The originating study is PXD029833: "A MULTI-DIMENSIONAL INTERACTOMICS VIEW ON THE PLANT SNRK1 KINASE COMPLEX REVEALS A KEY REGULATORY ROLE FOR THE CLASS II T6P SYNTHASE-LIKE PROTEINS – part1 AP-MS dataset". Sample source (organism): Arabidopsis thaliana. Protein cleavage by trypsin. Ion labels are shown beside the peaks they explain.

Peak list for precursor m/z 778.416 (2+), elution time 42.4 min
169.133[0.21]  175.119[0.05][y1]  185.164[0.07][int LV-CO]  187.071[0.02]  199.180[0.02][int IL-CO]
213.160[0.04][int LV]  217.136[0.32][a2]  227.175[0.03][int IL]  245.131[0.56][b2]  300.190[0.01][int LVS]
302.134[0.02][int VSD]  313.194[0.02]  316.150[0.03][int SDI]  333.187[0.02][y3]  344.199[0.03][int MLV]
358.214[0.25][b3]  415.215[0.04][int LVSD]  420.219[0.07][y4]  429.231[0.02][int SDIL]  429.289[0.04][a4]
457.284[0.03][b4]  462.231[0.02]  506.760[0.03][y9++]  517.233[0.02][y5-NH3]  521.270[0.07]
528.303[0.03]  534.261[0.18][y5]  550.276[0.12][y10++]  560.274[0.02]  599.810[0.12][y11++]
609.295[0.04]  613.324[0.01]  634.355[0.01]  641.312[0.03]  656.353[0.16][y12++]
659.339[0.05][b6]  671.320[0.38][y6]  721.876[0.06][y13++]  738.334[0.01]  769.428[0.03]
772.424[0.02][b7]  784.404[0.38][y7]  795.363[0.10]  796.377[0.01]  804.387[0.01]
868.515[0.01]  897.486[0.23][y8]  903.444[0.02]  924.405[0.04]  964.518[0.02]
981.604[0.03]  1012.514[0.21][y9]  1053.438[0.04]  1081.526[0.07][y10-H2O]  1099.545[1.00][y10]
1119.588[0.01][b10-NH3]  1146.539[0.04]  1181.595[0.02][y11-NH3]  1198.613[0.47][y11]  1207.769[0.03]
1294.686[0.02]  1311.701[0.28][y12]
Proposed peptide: LMLVSDILHNSSAR
Confidence in the match: medium, 70%
Next best: LMLVSDIIHNSSAR - very low, 30%
Neutral mass: 1554.817 Da